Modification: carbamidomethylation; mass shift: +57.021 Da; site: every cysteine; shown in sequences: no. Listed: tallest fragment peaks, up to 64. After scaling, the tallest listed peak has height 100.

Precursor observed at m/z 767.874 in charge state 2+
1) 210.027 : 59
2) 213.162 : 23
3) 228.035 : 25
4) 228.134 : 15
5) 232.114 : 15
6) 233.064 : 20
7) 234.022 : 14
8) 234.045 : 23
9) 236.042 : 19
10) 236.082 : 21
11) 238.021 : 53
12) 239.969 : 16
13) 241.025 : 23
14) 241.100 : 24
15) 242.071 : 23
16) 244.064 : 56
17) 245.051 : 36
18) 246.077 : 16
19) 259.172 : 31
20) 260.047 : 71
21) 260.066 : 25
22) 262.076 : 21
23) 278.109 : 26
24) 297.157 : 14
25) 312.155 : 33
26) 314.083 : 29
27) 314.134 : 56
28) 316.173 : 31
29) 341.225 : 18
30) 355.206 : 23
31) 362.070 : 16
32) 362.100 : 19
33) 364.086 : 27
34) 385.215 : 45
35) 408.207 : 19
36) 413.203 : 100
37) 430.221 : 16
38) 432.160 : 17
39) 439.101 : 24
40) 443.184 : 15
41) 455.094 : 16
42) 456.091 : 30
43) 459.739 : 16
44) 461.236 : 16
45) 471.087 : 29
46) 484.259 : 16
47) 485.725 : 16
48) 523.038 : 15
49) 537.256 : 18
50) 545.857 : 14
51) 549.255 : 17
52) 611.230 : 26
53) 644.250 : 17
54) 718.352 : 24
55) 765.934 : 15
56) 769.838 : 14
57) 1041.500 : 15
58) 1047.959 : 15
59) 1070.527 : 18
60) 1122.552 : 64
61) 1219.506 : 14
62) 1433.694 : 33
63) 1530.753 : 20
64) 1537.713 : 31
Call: TPDVPSGSNFAVESK
Chance of being right: 0.60
Alternative assignments: none of these (0.40)
Fragment assignments:
1) 210.027 : 59 = ?
2) 213.162 : 23 = ?
3) 228.035 : 25 = ?
4) 228.134 : 15 = ?
5) 232.114 : 15 = ?
6) 233.064 : 20 = ?
7) 234.022 : 14 = ?
8) 234.045 : 23 = ?
9) 236.042 : 19 = ?
10) 236.082 : 21 = ?
11) 238.021 : 53 = ?
12) 239.969 : 16 = ?
13) 241.025 : 23 = ?
14) 241.100 : 24 = ?
15) 242.071 : 23 = ?
16) 244.064 : 56 = ?
17) 245.051 : 36 = ?
18) 246.077 : 16 = ?
19) 259.172 : 31 = ?
20) 260.047 : 71 = ?
21) 260.066 : 25 = ?
22) 262.076 : 21 = ?
23) 278.109 : 26 = ?
24) 297.157 : 14 = ?
25) 312.155 : 33 = ?
26) 314.083 : 29 = ?
27) 314.134 : 56 = b3
28) 316.173 : 31 = ?
29) 341.225 : 18 = ?
30) 355.206 : 23 = ?
31) 362.070 : 16 = ?
32) 362.100 : 19 = ?
33) 364.086 : 27 = ?
34) 385.215 : 45 = ?
35) 408.207 : 19 = ?
36) 413.203 : 100 = b4
37) 430.221 : 16 = ?
38) 432.160 : 17 = ?
39) 439.101 : 24 = ?
40) 443.184 : 15 = ?
41) 455.094 : 16 = ?
42) 456.091 : 30 = ?
43) 459.739 : 16 = ?
44) 461.236 : 16 = ?
45) 471.087 : 29 = ?
46) 484.259 : 16 = ?
47) 485.725 : 16 = ?
48) 523.038 : 15 = ?
49) 537.256 : 18 = ?
50) 545.857 : 14 = ?
51) 549.255 : 17 = ?
52) 611.230 : 26 = ?
53) 644.250 : 17 = ?
54) 718.352 : 24 = ?
55) 765.934 : 15 = ?
56) 769.838 : 14 = ?
57) 1041.500 : 15 = ?
58) 1047.959 : 15 = ?
59) 1070.527 : 18 = ?
60) 1122.552 : 64 = y11
61) 1219.506 : 14 = ?
62) 1433.694 : 33 = y14
63) 1530.753 : 20 = ?
64) 1537.713 : 31 = ?

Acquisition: Organism(s): Saccharomyces cerevisiae. Experimental condition: material: mitochondria. The digesting enzyme was trypsin. The instrument was impact II. Multiply charged fragments may be listed at their singly charged m/z, since the data were charge-deconvoluted.